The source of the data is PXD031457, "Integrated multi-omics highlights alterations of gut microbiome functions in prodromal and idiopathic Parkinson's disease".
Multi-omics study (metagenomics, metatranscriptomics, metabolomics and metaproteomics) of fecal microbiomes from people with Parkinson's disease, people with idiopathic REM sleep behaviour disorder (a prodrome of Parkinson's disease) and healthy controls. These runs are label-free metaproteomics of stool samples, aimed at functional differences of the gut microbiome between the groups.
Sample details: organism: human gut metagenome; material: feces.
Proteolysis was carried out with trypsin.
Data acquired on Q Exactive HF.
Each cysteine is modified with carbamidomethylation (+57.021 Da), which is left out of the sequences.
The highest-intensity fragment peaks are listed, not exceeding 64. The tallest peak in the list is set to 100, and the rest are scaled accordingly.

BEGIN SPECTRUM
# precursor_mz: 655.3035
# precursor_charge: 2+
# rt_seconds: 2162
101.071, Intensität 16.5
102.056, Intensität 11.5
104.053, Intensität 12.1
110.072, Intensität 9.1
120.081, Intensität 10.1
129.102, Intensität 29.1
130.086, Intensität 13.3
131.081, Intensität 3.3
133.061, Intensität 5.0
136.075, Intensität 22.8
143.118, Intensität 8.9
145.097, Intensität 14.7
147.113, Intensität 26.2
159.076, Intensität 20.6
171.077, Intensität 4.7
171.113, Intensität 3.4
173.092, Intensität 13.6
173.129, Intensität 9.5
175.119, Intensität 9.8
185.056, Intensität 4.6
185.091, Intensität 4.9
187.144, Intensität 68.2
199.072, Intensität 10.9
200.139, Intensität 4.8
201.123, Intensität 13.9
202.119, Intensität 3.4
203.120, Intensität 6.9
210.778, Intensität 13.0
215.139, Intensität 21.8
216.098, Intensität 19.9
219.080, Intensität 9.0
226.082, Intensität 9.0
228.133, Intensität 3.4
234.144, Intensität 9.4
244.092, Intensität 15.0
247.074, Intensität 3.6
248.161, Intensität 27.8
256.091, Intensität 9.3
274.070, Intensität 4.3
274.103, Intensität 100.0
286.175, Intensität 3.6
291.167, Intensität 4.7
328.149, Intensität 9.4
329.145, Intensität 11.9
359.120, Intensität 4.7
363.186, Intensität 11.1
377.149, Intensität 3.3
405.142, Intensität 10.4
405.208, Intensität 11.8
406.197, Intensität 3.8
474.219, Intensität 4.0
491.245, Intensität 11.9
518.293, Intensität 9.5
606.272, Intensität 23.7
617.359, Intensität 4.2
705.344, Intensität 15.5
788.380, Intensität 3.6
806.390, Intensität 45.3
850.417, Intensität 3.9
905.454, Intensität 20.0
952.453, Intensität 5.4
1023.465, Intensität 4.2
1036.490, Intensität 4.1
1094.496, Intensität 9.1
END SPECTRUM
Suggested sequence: TGDMVTVDQDTK
Assignment confidence: very strong
PTMs: none | Elemental formula: C52H88N14O23S | Theoretical neutral mass: 1308.5867 Da | Error: +4.3 ppm | Share of listed intensity explained: 57% | Cleavages seen: 10 of 11 | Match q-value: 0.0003 | Observed mass: 1308.592 Da
Fragment matches: Imm-Q (101.07); Imm-M (104.05); y1-18 (129.10); y1-17 (130.09); a2 (131.08); y1 (147.11); b2 (159.08); VT-28 internal (173.13); VT internal (201.12); DQ-28 internal (216.10); DM-28 internal (219.08); DQ internal (244.09); DM internal (247.07); y2 (248.16); b3-18 (256.09); b3 (274.10); DQD internal (359.12); y3 (363.19); a4 (377.15); b4 (405.14); y4-17 (474.22); y4 (491.25); y5 (606.27); y6 (705.34); y7-18 (788.38); y7 (806.39); y8 (905.45); y9 (1036.49)